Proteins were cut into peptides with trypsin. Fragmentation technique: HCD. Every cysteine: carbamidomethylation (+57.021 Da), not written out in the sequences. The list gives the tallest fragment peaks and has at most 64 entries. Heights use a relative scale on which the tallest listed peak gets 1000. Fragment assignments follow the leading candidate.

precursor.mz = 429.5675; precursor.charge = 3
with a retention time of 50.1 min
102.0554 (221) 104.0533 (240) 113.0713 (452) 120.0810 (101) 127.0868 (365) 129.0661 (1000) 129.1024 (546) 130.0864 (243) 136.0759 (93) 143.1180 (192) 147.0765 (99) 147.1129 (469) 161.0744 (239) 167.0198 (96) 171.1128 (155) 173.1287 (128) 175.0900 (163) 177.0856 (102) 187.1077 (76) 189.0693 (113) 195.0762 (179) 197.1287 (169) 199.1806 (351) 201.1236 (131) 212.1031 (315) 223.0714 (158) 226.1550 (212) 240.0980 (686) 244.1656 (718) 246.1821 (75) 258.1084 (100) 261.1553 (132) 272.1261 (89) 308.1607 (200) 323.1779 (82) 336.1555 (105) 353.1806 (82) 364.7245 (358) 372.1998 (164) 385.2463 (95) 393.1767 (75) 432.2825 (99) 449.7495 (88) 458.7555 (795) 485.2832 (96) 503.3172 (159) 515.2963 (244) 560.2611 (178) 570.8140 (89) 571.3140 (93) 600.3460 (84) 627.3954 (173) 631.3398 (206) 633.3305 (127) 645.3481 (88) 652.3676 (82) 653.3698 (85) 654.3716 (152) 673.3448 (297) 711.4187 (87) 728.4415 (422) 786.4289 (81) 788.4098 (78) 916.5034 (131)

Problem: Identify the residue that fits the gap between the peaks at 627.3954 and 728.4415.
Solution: Observed difference: 101.0461. Matching residue: threonine (T). Residue mass: 101.0477.

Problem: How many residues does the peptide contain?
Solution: Length: 11 residues.

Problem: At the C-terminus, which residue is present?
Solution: Lysine, written K.

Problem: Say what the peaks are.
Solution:
* 102.0554 = a1
* 104.0533 = imm M
* 129.1024 = y1-H2O
* 130.0864 = y1-NH3
* 147.1129 = y1
* 226.1550 = y2-H2O
* 240.0980 = b2-H2O
* 244.1656 = y2
* 258.1084 = b2
* 353.1806 = b3-H2O
* 364.7245 = y6++
* 372.1998 = internal TNR
* 449.7495 = y8-H2O++
* 458.7555 = y8++
* 485.2832 = internal TNRL
* 515.2963 = y9++
* 570.8140 = y10-NH3++
* 571.3140 = y10-NH3++ isotope
* 627.3954 = y5
* 711.4187 = y6-NH3
* 728.4415 = y6
* 916.5034 = y8

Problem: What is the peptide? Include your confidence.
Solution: EQLGMTNRLPK
Reliability: 99%

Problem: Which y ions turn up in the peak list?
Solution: y1, y2, y5, y6, y8 and y9.

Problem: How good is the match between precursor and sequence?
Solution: Using the theoretical m/z of 429.5677, one obtains an error of -0.5 ppm.